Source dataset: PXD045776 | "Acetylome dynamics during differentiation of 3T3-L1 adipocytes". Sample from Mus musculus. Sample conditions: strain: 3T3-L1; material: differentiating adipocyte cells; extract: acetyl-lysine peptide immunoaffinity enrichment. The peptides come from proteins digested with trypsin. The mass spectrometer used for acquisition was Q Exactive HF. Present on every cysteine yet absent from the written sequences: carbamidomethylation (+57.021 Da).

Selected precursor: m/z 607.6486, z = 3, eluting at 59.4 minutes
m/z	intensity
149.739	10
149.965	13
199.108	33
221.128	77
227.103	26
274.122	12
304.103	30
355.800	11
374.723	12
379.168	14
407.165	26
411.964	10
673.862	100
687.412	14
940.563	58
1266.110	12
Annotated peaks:
687.41  y6
940.56  y9
673.86  y13++
221.13  a2
199.11  internal-PE-CO
227.10  internal-PE
407.17  internal-PGDH
Possible peptides:
1) TFPEPGDHPGVLATGK(ac)R [60%]